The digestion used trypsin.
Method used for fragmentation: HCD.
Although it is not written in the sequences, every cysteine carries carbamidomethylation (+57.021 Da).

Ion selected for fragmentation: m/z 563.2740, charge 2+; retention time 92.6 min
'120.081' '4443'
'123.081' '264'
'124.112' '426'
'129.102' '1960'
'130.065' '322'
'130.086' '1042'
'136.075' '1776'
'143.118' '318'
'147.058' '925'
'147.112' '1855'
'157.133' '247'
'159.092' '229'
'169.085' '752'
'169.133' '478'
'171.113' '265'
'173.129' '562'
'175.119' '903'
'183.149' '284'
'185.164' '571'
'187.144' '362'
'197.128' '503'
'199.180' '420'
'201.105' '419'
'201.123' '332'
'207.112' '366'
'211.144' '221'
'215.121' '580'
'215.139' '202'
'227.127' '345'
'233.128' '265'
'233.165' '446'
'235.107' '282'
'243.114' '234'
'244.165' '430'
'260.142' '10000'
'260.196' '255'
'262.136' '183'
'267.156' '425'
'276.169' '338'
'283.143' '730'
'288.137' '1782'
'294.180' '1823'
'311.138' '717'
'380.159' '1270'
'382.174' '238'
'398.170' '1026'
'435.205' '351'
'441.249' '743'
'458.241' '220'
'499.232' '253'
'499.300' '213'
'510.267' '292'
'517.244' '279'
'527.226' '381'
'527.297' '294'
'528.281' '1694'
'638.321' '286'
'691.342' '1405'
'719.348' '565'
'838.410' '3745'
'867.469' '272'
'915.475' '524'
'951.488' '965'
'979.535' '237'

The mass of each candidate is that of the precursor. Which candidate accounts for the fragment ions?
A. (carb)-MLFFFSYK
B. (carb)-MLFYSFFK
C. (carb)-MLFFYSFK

Candidate B. Matched b and y ions by option: 6 for A, 9 for B and 7 for C.

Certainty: 0.99
Ion assignments: 147.112 y1; 294.180 y2; 441.249 y3; 528.281 y4; 691.342 y5; 838.410 y6; 951.488 y7; 288.137 b2; 435.205 b3; 129.102 y1-H2O; 130.086 y1-NH3; 276.169 y2-H2O; 510.267 y4-H2O; 147.058 a1; 260.142 a2; 207.112 internal SF-CO; 235.107 internal SF; 283.143 internal FY-CO; 311.138 internal FY; 380.159 internal FYS-H2O; 382.174 internal SFF; 398.170 internal FYS; 120.081 immonium F; 136.075 immonium Y